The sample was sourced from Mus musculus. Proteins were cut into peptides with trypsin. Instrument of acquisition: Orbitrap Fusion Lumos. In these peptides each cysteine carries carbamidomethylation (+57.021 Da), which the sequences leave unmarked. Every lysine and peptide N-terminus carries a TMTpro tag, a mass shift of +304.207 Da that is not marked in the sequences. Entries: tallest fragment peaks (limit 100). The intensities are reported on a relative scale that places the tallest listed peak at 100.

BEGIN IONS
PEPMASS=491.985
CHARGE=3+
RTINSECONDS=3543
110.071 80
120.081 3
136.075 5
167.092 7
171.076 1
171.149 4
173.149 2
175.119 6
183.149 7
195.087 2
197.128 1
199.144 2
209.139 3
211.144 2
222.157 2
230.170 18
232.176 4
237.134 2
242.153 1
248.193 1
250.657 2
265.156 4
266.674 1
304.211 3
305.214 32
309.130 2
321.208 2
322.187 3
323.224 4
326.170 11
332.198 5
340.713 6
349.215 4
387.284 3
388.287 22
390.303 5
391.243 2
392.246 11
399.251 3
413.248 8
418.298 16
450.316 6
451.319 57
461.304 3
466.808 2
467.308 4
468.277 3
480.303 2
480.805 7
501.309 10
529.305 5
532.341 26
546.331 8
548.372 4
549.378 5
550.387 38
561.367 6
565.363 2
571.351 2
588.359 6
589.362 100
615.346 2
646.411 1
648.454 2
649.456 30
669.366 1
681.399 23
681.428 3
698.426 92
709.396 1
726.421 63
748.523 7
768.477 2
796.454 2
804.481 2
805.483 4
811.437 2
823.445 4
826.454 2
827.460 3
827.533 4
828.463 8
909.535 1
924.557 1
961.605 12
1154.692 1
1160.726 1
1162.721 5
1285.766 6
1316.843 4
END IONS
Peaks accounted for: 110.071 immonium H, 167.092 GH-CO internal, 171.149 VV-CO internal, 195.087 GH internal, 199.144 VV internal, 209.139 HV-CO internal, 237.134 HV internal, 305.214 whole tag, 309.130 NGH internal, 390.303 a1+, 413.248 b5++, 418.298 b1+, 451.319 y1+, 532.341 b2+, 550.387 y2+, 561.367 a3+, 571.351 b3-H2O+, 589.362 b3+, 649.456 y3+, 698.426 a4+, 709.396 b4-NH3+, 726.421 b4+, 748.523 y4+, 924.557 b6+
Candidate: LNGHVVVK
Match probability: 0.99
Competing matches: none found
Modified residues: only the fixed ones; Formula: C55[13C]14H118N14[15N]4O16; Calculated mass: 1472.9324 Da; Intensity explained: 66%; Bonds covered: 7 of 7; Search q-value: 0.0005; Protein match: Malectin (Mlec, Q6ZQI3); Species: Mus musculus; Neutral mass: 1472.933 Da